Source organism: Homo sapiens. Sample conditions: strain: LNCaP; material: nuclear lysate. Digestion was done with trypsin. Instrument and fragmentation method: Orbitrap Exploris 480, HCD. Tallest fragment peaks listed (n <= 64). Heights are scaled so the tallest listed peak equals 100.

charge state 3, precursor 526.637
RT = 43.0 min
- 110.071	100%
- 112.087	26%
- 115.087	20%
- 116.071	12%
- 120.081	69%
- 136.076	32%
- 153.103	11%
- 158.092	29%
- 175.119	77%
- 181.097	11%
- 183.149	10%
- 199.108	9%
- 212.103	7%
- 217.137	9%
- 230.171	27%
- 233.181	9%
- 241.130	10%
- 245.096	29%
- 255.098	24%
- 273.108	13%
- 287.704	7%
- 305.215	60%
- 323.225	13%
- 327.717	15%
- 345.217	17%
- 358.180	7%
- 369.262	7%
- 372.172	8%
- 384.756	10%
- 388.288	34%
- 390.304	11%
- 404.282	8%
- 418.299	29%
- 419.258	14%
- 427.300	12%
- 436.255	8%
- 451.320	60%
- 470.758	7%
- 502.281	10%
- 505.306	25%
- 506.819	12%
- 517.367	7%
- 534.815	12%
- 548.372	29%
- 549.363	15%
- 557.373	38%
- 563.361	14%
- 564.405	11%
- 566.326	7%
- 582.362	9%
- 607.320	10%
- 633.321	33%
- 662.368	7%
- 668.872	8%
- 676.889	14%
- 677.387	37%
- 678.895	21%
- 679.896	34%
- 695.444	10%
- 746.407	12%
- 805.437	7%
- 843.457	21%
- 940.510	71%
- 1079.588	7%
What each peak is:
y1 +R 175.119
b1 +[TMTpro]-L 418.299
b2++ +R 287.704
b4++ +PP 384.756
b6++ +IM 506.819
b7++ +I 563.361
y1-NH3 158.092
y4-CH4SO 502.281
y5-CH4SO 633.321
y6-CH4SO 746.407
y7-CH4SO 843.457
y8-CH4SO 940.510
b2-NH3 557.373
b3-NH3++ 327.717
a1 390.304
precursor-CH4SO+++ 505.306
immonium R-NH3 112.087
intact tag 305.215
Sequences that fit:
#1 [TMTpro]-LRPPIMIM[Oxidation]MR 0.55
#2 [TMTpro]-LRPPIMIMM[Oxidation]R 0.40
The peaks do not settle the modification site.
Species: Homo sapiens; Measured neutral mass: 1576.889 Da